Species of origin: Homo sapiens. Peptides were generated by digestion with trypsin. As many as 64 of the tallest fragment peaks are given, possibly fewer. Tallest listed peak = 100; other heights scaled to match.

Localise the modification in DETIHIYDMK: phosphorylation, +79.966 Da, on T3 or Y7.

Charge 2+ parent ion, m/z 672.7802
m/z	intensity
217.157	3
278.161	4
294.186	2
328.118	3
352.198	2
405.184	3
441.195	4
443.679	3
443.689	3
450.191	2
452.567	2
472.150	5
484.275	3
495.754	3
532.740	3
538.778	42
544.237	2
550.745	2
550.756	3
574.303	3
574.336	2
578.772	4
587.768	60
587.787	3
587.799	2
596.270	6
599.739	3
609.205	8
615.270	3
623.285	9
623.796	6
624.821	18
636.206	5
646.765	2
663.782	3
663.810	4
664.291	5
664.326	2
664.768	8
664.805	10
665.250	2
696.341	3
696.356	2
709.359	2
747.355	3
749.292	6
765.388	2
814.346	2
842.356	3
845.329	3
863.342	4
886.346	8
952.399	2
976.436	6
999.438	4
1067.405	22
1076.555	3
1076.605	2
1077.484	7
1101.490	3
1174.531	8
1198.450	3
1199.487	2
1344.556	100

Result: site Y7, DETIHIY(ph)DMK. Modification at Y7 explains b5 at 596.270, y5 at 749.292 and y6 at 886.346; modification at T3 does not.

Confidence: 0.99
Assignments: 1344.556 precursor | 1067.405 b8 | 886.346 y6 | 749.292 y5 | 596.270 b5 | 623.796 precursor-H3PO4++ | 636.206 y4 | 999.438 y7 | 441.195 b4-H2O | 1198.450 b9 | 599.739 b9++ | 663.782 precursor-H2O++ | 443.679 y6++ | 328.118 b3-H2O | 615.270 y9++ | 550.745 y8++ | 952.399 b7 | 709.359 b6